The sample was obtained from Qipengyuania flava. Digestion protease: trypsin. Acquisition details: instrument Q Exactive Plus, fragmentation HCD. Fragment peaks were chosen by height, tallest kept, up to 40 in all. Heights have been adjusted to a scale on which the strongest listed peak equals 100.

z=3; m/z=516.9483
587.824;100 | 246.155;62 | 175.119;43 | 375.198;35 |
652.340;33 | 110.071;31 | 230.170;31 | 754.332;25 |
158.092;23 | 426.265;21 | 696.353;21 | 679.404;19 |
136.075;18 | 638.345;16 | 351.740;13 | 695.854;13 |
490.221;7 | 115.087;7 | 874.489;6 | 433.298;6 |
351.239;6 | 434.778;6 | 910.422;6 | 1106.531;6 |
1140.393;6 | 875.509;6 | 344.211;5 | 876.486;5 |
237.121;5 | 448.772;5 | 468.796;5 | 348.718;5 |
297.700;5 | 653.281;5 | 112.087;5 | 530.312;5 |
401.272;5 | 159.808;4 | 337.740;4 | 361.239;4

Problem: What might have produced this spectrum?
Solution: [+229.1629]-GRPVGVTYDEAR, firm

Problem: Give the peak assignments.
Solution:
b9(2+)	587.824
y2	246.155
y1	175.119
y3	375.198
b10(2+)	652.340
whole tag	230.170
y6	754.332
y1-NH3	158.092
b2-NH3	426.265
b5-NH3	679.404
Y immonium	136.075
y4	490.221
y8	910.422
y10	1106.531
b7(2+)	448.772
b5(2+)	348.718
y5	653.281
R-NH3 immonium	112.087
b8(2+)	530.312

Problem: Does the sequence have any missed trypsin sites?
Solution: None present.

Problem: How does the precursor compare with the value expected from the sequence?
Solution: The calculated m/z comes out at 516.9492, for an error of -1.8 ppm.